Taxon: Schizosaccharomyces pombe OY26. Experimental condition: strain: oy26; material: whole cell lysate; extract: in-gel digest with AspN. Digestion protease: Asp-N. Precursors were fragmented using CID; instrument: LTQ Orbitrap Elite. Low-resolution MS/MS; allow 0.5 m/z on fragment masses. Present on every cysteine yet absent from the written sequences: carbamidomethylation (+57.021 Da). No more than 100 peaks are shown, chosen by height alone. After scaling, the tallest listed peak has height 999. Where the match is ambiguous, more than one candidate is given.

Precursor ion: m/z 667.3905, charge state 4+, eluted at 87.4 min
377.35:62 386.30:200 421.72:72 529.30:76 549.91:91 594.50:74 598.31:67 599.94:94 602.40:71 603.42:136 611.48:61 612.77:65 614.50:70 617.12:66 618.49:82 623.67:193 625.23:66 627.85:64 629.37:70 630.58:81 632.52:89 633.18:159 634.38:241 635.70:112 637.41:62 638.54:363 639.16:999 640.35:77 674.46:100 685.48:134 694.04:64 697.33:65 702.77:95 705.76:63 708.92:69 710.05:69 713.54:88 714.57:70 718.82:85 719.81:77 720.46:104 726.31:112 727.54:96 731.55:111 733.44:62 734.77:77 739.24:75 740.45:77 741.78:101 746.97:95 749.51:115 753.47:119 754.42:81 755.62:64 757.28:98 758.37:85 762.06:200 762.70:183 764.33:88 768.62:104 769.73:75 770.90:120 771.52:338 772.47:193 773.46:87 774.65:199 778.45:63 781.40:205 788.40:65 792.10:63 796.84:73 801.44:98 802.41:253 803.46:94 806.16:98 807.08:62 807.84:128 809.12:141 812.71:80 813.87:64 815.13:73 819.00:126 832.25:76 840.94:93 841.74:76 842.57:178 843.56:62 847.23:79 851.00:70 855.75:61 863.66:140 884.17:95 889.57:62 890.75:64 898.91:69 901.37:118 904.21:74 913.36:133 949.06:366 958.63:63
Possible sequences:
1) DMRQTVAVGVIKAVEKVAPGAAKVTK (confidence 99%)
Modified residues: none
Theoretical neutral mass: 2665.5313 Da
Precursor mass error: +0.6 ppm
Matched intensity: 15%
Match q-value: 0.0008
Cleavage: one end was not made by the enzyme
Peak labels: 674.46 = y7; 771.52 = y8; 772.47 = y8 iso1; 802.41 = b7; 803.46 = b7 iso1; 842.57 = y9; 843.56 = y9 iso1; 863.66 = b16++; 901.37 = b8; 913.36 = b17++; 958.63 = b9